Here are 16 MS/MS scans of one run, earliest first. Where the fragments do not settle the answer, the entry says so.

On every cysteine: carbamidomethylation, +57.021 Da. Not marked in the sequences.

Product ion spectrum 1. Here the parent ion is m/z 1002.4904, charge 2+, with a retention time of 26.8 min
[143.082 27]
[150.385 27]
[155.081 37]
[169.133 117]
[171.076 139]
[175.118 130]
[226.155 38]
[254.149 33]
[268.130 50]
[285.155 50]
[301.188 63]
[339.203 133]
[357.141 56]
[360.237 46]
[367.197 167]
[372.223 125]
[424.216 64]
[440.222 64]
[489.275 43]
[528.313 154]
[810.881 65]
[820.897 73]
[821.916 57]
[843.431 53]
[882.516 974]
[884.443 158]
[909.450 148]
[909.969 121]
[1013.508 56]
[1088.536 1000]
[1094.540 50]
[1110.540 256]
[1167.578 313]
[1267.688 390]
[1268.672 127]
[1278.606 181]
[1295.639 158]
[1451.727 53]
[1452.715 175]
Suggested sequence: GEP(ox)GPVGVQGPP(ox)GPAGEEGKR [0.75]
Assignments: 175.118 y1 | 254.149 int. GPV | 268.130 int. P(ox)GP | 285.155 int. GVQ | 357.141 b4 | 360.237 y3 | 367.197 int. P(ox)GPV | 424.216 int. P(ox)GPVG | 489.275 y4 | 843.431 y8 | 909.450 y19^2 | 1013.508 y10 | 1110.540 y11 | 1167.578 y12 | 1278.606 y13-NH3 | 1295.639 y13 | 1451.727 y15

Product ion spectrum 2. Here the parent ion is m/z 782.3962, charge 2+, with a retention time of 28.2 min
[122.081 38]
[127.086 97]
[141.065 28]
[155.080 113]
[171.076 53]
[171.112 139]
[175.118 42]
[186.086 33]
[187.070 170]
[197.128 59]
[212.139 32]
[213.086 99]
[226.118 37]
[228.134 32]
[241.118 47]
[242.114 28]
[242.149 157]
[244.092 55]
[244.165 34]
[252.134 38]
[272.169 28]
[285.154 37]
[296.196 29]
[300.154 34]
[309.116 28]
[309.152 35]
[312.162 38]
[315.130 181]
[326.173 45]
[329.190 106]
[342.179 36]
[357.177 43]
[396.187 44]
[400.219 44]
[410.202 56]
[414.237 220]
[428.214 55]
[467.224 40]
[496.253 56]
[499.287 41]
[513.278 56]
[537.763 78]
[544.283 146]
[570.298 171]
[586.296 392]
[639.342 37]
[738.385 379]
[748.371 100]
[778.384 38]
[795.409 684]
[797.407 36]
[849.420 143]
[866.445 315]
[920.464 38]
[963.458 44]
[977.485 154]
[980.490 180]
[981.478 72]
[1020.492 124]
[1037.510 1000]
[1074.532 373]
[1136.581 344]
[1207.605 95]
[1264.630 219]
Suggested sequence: GEIGAVGNAGPAGP(ox)AGPR [0.75]
Assignments: 127.086 int. GP-CO | 155.080 int. GP | 171.076 int. GP(ox) | 171.112 int. IG | 175.118 y1 | 186.086 int. NA | 187.070 b2 | 226.118 int. AGP | 228.134 int. GAV | 242.114 int. AGP(ox) | 242.149 int. IGA | 272.169 y2 | 285.154 int. GAVG | 300.154 b3 | 312.162 y3-NH3 | 329.190 y3 | 342.179 int. AVGN | 357.177 b4 | 400.219 a5 | 410.202 b5-H2O | 428.214 b5 | 467.224 int. PAGP(ox)AG | 496.253 y5-NH3 | 513.278 y5 | 570.298 y6 | 738.385 y8 | 778.384 y9-NH3 | 795.409 y9 | 849.420 y10-NH3 | 866.445 y10 | 963.458 y11-NH3 | 980.490 y11 | 1020.492 y12-NH3 | 1037.510 y12 | 1136.581 y13 | 1207.605 y14 | 1264.630 y15

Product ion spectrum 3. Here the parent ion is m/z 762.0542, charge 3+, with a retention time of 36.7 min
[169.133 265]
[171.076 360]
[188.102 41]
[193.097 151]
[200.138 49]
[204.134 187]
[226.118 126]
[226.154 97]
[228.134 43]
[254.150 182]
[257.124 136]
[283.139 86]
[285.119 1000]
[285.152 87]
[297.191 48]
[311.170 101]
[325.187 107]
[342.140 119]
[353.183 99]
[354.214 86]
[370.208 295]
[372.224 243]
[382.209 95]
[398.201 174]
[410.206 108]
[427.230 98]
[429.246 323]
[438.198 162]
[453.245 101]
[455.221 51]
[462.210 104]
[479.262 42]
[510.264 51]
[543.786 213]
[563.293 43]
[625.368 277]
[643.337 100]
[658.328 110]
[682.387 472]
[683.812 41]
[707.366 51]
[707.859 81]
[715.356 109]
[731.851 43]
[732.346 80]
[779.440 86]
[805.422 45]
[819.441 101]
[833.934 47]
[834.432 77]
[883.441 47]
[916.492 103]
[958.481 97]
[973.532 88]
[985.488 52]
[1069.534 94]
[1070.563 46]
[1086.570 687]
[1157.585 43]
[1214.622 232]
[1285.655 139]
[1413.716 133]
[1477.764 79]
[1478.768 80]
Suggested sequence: GYP(ox)GNIGPVGAAGAP(ox)GPHGPVGPAGK [0.65]
Assignments: 171.076 int. P(ox)G | 193.097 a2 | 200.138 int. NI-CO | 204.134 y2 | 226.118 int. GPA | 228.134 int. NI | 254.150 int. GPV | 257.124 int. GAAG | 283.139 int. GPAG | 285.119 int. P(ox)GN | 311.170 int. GPVG | 325.187 int. PVGA | 354.214 y4-H2O | 372.224 y4 | 382.209 int. NIGP | 398.201 int. P(ox)GNI | 429.246 y5 | 453.245 int. PVGAAG | 455.221 int. P(ox)GNIG | 462.210 int. P(ox)GPHG | 479.262 int. PVGPAG | 543.786 y12^2 | 625.368 y7 | 643.337 y15^2 | 682.387 y8 | 707.366 y17^2 | 805.422 y19^2 | 819.441 y9 | 833.934 y20^2 | 834.432 y20^2 13C | 916.492 y10 | 973.532 y11 | 1069.534 b25^2 | 1086.570 y12 | 1157.585 y13 | 1214.622 y14 | 1285.655 y15 | 1413.716 y17

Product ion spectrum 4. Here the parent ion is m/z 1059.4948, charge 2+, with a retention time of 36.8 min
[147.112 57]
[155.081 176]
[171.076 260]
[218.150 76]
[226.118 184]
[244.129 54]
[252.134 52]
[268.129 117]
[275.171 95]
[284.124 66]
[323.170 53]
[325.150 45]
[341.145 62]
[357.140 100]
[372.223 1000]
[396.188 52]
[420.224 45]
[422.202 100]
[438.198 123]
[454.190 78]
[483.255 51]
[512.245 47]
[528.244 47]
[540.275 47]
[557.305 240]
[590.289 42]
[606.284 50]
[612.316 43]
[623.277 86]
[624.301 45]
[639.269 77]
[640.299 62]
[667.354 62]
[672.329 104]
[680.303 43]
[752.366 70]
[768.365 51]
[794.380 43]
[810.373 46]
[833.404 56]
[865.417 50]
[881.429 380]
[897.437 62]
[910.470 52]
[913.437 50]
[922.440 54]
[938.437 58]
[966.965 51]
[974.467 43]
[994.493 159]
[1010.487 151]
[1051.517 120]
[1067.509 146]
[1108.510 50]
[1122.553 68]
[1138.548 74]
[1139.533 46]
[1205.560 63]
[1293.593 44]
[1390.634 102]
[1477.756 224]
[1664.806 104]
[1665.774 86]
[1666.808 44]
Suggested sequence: GEP(ox)GPPGPAGFAGPP(ox)GADGQPGAK [0.60] or GEPGPP(ox)GPAGFAGPP(ox)GADGQPGAK [0.05]
These differ only in where the modification sits.
Assignments for the first candidate: 147.112 y1 | 155.081 int. GP | 171.076 int. P(ox)G | 218.150 y2 | 226.118 int. QP | 252.134 int. GPP | 268.129 int. P(ox)GP | 275.171 y3 | 323.170 int. PGPA | 325.150 int. GPP(ox)G | 357.140 b4 | 372.223 y4 | 420.224 int. PPGPA | 422.202 int. P(ox)GPPG | 454.190 b5 | 483.255 y5-NH3 | 540.275 y6-NH3 | 557.305 y6 | 672.329 y7 | 881.429 y20^2 | 913.437 y10 | 1010.487 y11 | 1067.509 y12 | 1108.510 b13 | 1138.548 y13 | 1205.560 b14 | 1664.806 y19

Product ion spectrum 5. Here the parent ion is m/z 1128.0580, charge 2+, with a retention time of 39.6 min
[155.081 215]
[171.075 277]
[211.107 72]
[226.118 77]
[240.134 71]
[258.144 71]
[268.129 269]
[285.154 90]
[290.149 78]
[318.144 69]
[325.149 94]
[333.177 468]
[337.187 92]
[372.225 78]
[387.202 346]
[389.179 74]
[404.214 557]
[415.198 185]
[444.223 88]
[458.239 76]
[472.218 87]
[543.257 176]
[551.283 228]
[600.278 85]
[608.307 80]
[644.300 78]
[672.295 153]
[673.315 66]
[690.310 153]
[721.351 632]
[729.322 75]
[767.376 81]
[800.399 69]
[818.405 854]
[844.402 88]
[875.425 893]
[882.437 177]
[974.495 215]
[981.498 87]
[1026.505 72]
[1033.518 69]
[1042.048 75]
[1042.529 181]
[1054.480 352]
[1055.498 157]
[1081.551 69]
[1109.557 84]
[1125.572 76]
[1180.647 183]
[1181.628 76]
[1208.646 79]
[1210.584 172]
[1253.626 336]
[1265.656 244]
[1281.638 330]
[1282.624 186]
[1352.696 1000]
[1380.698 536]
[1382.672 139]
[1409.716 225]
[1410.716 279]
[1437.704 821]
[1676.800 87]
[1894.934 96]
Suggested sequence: GDQGPVGRTGEVGAVGPP(ox)GFAGEK [0.75]
Assignments: 155.081 int. GP | 171.075 int. P(ox)G | 211.107 int. PP(ox) | 258.144 y2-H2O | 268.129 int. GPP(ox) | 285.154 int. GAVG | 318.144 int. P(ox)GF | 325.149 int. GPP(ox)G | 333.177 y3 | 404.214 y4 | 415.198 int. PP(ox)GF | 444.223 int. RTGE | 543.257 int. PP(ox)GFAG | 551.283 y5 | 608.307 y6 | 721.351 y7 | 767.376 b8 | 800.399 y8-H2O | 818.405 y8 | 844.402 b19-NH3^2 | 875.425 y9 | 974.495 y10 | 1033.518 y22-NH3^2 | 1054.480 b11 | 1210.584 b13 | 1352.696 a15 | 1380.698 b15 | 1409.716 a16 | 1410.716 a16 13C | 1437.704 b16

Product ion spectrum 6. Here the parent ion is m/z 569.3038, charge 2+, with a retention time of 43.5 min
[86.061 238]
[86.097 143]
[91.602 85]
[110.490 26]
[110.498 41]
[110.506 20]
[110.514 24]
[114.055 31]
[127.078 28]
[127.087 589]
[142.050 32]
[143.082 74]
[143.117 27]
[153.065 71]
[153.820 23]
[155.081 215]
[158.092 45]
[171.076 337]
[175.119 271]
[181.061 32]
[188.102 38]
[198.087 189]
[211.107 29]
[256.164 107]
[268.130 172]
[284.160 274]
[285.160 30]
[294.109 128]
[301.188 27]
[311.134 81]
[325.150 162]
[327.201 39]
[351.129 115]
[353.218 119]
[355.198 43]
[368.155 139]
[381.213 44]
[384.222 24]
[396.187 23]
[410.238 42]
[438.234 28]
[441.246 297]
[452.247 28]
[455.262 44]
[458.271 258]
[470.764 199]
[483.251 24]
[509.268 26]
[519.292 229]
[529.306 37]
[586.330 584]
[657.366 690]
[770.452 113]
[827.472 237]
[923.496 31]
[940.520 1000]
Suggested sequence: GPP(ox)GAIGPKGDR [0.35]
Assignments: 86.097 imm(L/I) | 127.087 a2 | 155.081 b2 | 158.092 y1-NH3 | 175.119 y1 | 268.130 b3 | 325.150 b4 | 355.198 int. P(ox)GAI | 396.187 b5 | 452.247 int. PP(ox)GAI | 509.268 b6

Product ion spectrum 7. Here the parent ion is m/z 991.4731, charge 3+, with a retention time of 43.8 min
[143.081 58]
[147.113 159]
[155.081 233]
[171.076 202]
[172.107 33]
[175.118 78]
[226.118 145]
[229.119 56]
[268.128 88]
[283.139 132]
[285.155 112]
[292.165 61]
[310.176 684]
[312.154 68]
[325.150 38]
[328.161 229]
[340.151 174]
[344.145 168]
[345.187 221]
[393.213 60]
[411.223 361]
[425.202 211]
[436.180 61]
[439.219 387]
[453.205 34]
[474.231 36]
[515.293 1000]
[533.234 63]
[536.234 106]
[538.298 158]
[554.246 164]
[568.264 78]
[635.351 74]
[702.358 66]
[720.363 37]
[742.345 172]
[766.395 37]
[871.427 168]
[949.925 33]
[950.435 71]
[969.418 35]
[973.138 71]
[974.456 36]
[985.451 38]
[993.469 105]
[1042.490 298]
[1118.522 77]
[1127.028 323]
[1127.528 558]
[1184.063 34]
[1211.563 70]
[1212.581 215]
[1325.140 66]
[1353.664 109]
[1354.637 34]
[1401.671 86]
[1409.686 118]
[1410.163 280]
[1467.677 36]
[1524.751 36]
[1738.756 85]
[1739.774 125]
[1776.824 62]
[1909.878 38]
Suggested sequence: GPP(ox)GPQGLP(ox)GLAGTAGEP(ox)GRDGNPGSDGLP(ox)GR [0.30] or GP(ox)PGPQGLP(ox)GLAGTAGEP(ox)GRDGNPGSDGLP(ox)GR [0.10]
These differ only in where the modification sits.
Assignments for the first candidate: 155.081 b2 | 175.118 y1 | 268.128 b3 | 283.139 int. GPQ | 325.150 b4 | 328.161 y3-NH3 | 345.187 y3 | 453.205 int. P(ox)GPQG | 515.293 y5 | 533.234 b6-NH3 | 702.358 b8-H2O | 720.363 b8 | 742.345 y15^2 | 871.427 y9 | 949.925 y20^2 | 1042.490 y11 | 1118.522 y24-NH3^2 | 1127.028 y24^2 | 1127.528 y24^2 13C | 1409.686 y30^2

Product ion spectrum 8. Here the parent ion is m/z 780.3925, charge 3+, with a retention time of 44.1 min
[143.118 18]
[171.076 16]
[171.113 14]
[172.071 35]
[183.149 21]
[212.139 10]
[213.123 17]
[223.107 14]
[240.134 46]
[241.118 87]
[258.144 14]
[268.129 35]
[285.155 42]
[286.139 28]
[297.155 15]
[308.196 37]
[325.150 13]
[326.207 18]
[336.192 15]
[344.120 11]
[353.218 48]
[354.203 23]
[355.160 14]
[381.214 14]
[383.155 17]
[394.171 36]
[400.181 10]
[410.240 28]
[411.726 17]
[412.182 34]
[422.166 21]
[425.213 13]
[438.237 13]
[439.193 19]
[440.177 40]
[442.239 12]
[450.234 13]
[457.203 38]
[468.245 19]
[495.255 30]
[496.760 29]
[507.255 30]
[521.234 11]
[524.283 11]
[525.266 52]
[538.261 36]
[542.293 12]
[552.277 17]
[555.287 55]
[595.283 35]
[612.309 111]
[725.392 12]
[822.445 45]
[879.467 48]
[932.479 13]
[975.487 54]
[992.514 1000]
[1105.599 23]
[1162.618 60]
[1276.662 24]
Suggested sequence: no peptide assigned

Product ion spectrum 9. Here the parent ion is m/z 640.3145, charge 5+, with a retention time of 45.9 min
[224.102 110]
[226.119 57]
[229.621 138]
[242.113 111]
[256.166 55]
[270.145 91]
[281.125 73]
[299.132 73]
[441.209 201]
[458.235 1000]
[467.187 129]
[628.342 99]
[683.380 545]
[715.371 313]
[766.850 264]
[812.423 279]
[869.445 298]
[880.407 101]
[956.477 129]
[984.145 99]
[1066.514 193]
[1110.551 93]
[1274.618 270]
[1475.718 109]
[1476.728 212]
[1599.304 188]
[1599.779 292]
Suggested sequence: GPSGPP(ox)GPDGNKGEP(ox)GVVGAVGTAGPSGPSGLPGER [0.30]
Assignments: 224.102 b3-H2O | 226.119 int. AGP | 229.621 y4^2 | 242.113 b3 | 256.166 int. GVV | 270.145 int. P(ox)GV | 281.125 b4-H2O | 299.132 b4 | 441.209 y4-NH3 | 458.235 y4 | 628.342 y6 | 715.371 y7 | 766.850 b17^2 | 812.423 y8 | 869.445 y9 | 880.407 b20^2 | 956.477 y10 | 1066.514 precursor^3 | 1110.551 y12

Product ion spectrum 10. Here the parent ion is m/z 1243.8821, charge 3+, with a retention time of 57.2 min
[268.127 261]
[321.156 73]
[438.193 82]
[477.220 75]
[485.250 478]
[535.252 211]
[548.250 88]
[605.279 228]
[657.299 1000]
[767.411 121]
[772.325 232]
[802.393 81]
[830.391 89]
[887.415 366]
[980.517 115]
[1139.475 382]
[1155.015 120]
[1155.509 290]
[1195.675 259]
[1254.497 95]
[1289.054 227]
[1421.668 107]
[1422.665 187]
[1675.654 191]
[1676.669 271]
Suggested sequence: GPQGHQGPAGP(ox)P(ox)GPPGPP(ox)GPP(ox)GVSGGGYDFGYDGDFYR [0.15] or GPQGHQGPAGPP(ox)GPP(ox)GP(ox)P(ox)GPPGVSGGGYDFGYDGDFYR [0.15]
These differ only in where the modification sits.
Assignments for the first candidate: 268.127 int. P(ox)GP | 321.156 y2-NH3 | 477.220 b5 | 485.250 y3 | 535.252 int. P(ox)P(ox)GPPG | 548.250 b12-H2O^2 | 605.279 b6 | 657.299 y5 | 772.325 y6 | 802.393 a9 | 830.391 b9 | 887.415 b10 | 1139.475 y9 | 1254.497 y10 | 1421.668 b16 | 1675.654 y15 | 1676.669 y15 13C

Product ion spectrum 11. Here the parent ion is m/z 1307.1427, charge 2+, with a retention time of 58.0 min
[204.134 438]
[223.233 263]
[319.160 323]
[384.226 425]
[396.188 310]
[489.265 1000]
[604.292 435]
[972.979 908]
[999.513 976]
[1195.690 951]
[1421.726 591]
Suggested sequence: GPSGLP(ox)GSP(ox)GPP(ox)GPP(ox)GIQGPAGLDGLDGK [0.25]
Assignments: 204.134 y2 | 319.160 y3 | 489.265 y5 | 604.292 y6 | 972.979 y21^2 | 999.513 y11

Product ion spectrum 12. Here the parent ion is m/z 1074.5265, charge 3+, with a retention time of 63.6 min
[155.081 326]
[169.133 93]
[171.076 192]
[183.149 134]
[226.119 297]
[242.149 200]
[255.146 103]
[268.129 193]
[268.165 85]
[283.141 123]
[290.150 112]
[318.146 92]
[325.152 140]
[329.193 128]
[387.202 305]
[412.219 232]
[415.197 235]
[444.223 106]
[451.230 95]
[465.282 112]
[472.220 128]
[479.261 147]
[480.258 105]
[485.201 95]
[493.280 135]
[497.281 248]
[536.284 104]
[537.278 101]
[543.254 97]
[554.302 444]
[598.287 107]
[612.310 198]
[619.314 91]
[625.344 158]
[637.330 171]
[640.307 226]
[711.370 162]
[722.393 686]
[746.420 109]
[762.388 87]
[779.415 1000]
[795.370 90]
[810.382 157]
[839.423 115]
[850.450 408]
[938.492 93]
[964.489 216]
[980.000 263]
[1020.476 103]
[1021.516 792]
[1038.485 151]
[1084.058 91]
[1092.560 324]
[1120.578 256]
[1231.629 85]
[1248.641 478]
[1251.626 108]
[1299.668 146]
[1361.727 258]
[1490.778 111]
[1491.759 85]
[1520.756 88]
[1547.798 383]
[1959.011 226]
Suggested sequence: GLPGTPGTDGPKGASGPAGPPGAQ(deam)GPPGLQGMPGER [0.20] or GLPGTPGTDGPKGASGPAGPPGAQGPPGLQ(deam)GMPGER [0.10] or GLPGTPGTDGPKGASGPAGPPGAQGPPGLQGMPGER selected as M+1 [0.05]
The extra dalton could be deamidation or an isotope peak.
Assignments for the first candidate: 268.165 b3 | 444.223 y8^2 | 598.287 y12^2 | 1120.578 y11-H2O

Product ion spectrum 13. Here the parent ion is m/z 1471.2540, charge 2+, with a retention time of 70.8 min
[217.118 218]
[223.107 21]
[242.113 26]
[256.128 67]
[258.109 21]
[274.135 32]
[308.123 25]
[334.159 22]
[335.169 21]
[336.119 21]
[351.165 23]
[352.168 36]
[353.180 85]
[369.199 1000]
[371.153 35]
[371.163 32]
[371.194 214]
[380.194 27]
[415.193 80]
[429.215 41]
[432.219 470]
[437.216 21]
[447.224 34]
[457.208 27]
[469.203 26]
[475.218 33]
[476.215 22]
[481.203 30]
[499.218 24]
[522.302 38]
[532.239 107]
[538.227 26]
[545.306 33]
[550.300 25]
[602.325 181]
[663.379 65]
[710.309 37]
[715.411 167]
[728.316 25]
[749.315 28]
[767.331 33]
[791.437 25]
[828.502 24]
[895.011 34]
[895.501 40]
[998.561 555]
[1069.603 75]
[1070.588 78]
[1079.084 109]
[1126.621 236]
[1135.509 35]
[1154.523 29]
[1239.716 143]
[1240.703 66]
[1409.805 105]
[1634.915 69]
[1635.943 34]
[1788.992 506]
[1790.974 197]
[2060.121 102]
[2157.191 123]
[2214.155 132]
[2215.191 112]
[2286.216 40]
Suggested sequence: GPSGEAGTAGPP(ox)GTPGPQGLLGAP(ox)GILGLP(ox)GSR [0.70]
Assignments: 242.113 b3 | 256.128 int. GTP | 258.109 int. GEA | 353.180 int. TPGP | 371.153 int. PSGE | 371.194 int. LP(ox)GS | 380.194 int. PGPQ | 415.193 y4-NH3 | 432.219 y4 | 437.216 int. PGPQG | 481.203 b6-H2O | 499.218 b6 | 538.227 b7-H2O | 545.306 y5 | 550.300 int. PGPQGL | 602.325 y6 | 710.309 b9-H2O | 715.411 y7 | 728.316 b9 | 767.331 b10-H2O | 828.502 y8 | 895.011 y19^2 | 998.561 y10 | 1069.603 y11 | 1070.588 y23-NH3^2 | 1079.084 y23^2 | 1126.621 y12 | 1135.509 b14-H2O | 1239.716 y13 | 1409.805 y15 | 1634.915 y17 | 1788.992 y19 | 2060.121 y22 | 2157.191 y23 | 2214.155 y24

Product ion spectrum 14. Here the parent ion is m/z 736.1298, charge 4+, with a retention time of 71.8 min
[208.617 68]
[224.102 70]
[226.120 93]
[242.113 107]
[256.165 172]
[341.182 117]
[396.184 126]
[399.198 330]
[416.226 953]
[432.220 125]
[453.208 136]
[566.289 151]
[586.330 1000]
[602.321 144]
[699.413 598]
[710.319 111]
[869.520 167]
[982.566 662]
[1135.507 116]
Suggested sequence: GPSGEAGTAGPP(ox)GTP(ox)GPQGLLGAP(ox)GILGLPGSR [0.30]
Assignments: 208.617 y4^2 | 224.102 b3-H2O | 226.120 int. PQ | 242.113 b3 | 399.198 y4-NH3 | 416.226 y4 | 453.208 int. P(ox)GPQG | 566.289 int. P(ox)GPQGL | 586.330 y6 | 699.413 y7 | 869.520 y9 | 982.566 y10 | 1135.507 b14-H2O

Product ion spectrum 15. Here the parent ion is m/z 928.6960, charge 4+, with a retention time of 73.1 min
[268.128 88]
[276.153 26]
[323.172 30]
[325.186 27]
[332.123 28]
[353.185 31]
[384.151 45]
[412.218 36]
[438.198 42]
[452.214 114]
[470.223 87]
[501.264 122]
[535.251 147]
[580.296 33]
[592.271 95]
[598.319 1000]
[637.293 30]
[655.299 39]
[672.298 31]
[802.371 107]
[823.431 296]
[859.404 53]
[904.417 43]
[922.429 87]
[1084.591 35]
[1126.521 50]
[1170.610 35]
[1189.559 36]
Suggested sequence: TGDAGPVGPP(ox)GP(ox)PGP(ox)P(ox)GPPGPPSAGFDFSFLPQPPQEK [0.10] or TGDAGPVGP(ox)PGPP(ox)GP(ox)P(ox)GPPGPPSAGFDFSFLPQPPQEK [0.10] or TGDAGPVGP(ox)PGP(ox)PGPP(ox)GPP(ox)GPPSAGFDFSFLPQPPQEK [0.10]
These differ only in where the modification sits.
Assignments for the first candidate: 268.128 int. GPP(ox) | 276.153 y2 | 323.172 int. PQP | 325.186 int. AGPV | 384.151 b5-H2O | 412.218 y7^2 | 438.198 int. P(ox)GP(ox)PG | 452.214 int. PPQE | 501.264 y4 | 535.251 int. PP(ox)GP(ox)PG | 598.319 y5 | 637.293 b8-H2O | 655.299 b8 | 823.431 y7 | 904.417 b11-H2O | 922.429 b11 | 1170.610 y10 | 1189.559 b14

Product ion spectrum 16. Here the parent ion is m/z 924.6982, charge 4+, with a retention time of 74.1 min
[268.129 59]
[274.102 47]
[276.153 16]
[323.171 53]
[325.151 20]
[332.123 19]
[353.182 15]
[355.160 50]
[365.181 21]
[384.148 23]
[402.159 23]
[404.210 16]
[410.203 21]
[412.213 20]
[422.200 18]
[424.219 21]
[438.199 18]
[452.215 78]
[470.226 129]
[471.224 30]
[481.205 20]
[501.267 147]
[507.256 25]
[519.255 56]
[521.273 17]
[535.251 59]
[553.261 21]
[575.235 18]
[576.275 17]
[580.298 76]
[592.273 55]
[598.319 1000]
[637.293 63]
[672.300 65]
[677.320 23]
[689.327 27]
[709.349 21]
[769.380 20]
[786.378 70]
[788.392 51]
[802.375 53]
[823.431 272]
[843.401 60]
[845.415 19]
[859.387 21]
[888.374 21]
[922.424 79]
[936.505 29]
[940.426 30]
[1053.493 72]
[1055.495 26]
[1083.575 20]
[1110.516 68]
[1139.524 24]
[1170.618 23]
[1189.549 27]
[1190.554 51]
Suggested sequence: TGDAGPVGPP(ox)GP(ox)PGPPGPP(ox)GPPSAGFDFSFLPQPPQEK [0.35]
Assignments: 268.129 int. GPP(ox) | 274.102 b3 | 276.153 y2 | 323.171 int. PQP | 325.151 int. GPP(ox)G | 353.182 int. PPSA | 355.160 int. PQE | 365.181 int. P(ox)PGP | 384.148 b5-H2O | 402.159 b5 | 404.210 y3 | 410.203 int. PPSAG | 412.213 y7^2 | 422.200 int. PGPP(ox)G | 438.199 int. P(ox)GP(ox)PG | 452.215 int. PPQE | 481.205 b6-H2O | 501.267 y4 | 519.255 int. P(ox)PGPPG | 521.273 int. PVGPP(ox)G | 535.251 int. PP(ox)GP(ox)PG | 580.298 y5-H2O | 598.319 y5 | 637.293 b8-H2O | 677.320 int. PQPPQE | 709.349 y6-NH3 | 823.431 y7 | 845.415 y15-H2O^2 | 922.424 b11 | 936.505 y8 | 1083.575 y9 | 1170.618 y10 | 1189.549 b14

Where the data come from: Organism(s): Homo sapiens. Digestion: trypsin. Note that the instrument was LTQ Orbitrap Velos.